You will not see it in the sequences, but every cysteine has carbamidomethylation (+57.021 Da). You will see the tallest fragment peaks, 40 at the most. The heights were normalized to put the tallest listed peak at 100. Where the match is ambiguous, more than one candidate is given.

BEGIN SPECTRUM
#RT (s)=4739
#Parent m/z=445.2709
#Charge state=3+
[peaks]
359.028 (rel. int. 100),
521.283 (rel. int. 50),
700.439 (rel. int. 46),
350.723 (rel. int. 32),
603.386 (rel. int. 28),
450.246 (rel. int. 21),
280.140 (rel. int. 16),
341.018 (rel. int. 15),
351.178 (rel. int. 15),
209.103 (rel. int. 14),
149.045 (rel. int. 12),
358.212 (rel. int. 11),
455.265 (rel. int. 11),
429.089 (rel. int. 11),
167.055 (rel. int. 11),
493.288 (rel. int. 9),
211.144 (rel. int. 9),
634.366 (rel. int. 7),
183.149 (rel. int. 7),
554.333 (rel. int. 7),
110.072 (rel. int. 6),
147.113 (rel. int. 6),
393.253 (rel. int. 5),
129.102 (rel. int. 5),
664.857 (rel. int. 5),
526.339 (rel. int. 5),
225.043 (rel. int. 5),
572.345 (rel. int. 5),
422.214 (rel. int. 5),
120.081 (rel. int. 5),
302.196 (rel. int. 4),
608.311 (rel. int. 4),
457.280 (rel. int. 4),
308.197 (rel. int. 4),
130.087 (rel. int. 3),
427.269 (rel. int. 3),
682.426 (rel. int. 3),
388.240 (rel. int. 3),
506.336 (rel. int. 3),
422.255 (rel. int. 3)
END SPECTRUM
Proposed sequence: AHAAVAIPPLFVK, 99%
Mods: none
Formula: C65H104N16O14
Calculated monoisotopic mass: 1332.7918 Da
Mass error: -0.7 ppm
Matched intensity: 63%
Bonds covered: 10 of 12
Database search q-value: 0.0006
Precursor neutral mass: 1332.791 Da
Residues the ladder does not order: A1-H2, F11-V12
Fragment ions: 110.072: imm H | 120.081: imm F | 129.102: y1-H2O | 130.087: y1-NH3 | 147.113: y1 | 183.149: int(IP-CO) | 209.103: b2 | 211.144: int(IP) | 280.140: b3 | 302.196: y5++ | 308.197: int(IPP) | 350.723: y6++ | 351.178: b4 | 358.212: int(PLF) | 393.253: y3 | 450.246: b5 | 455.265: int(PPLF) | 457.280: int(PLFV) | 493.288: a6 | 506.336: y4 | 521.283: b6 | 554.333: int(PPLFV) | 603.386: y5 | 634.366: b7 | 700.439: y6

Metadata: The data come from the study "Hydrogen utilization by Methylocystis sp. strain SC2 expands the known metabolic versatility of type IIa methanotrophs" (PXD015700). The sample is from Methylocystis hydrogenophila. Protein digestion was performed with trypsin. Spectra from Q Exactive.